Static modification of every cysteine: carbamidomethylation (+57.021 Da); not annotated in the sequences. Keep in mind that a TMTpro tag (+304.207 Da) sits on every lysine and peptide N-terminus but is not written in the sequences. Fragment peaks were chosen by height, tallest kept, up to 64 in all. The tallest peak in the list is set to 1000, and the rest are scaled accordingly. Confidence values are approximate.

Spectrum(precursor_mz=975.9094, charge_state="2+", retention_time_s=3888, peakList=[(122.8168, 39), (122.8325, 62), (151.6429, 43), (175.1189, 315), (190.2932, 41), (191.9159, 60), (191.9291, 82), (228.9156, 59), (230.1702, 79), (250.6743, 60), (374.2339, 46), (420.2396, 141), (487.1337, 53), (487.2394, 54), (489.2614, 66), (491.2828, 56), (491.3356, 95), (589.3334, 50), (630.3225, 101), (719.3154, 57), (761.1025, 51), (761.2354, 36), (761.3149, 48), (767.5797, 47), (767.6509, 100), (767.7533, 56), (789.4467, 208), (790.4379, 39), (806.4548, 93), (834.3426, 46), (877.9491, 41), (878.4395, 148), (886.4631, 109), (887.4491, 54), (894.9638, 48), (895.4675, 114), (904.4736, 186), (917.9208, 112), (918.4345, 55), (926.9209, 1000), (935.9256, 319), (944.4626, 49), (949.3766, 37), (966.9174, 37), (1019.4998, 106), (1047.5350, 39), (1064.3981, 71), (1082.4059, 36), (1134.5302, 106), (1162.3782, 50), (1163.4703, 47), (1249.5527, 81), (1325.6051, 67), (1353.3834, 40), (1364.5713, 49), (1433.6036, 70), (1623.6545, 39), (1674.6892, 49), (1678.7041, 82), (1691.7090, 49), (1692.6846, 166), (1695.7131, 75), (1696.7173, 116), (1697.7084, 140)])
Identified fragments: 175.1189 is y1 +R; 589.3334 is y5; 789.4467 is y7 +VT; 904.4736 is y8 +D; 1019.4998 is y9 +D; 1134.5302 is y10 +D; 1249.5527 is y11 +D; 1364.5713 is y12 +D; 420.2396 is b1 +D; 1162.3782 is b7; 886.4631 is y8-H2O; 887.4491 is y8-NH3; 1433.6036 is y13-H3PO4; 489.2614 is b2-H3PO4; 719.3154 is b4-H3PO4; 834.3426 is b5-H3PO4; 949.3766 is b6-H3PO4; 1064.3981 is b7-H3PO4; 1163.4703 is b8-H3PO4; 926.9209 is prec-H3PO4 2+; 966.9174 is prec-H2O 2+
Ranked matches: {"DS(ph)DDDDDVTVTVDR": 0.99}
Calculated monoisotopic mass: 1949.8064 Da; Intensity explained: 48%; Cleavages seen: 9 of 13; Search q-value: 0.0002; From protein: Syntaxin-1A (Stx1a, O35526); Species: Mus musculus; Neutral mass: 1949.804 Da

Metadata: The sample originates from Mus musculus. Conditions of this sample: material: whole brain; time: postnatal day 21; extract: phosphopeptide immunoaffinity enrichment. Proteolysis was carried out with trypsin. Acquisition: HCD on Orbitrap Fusion.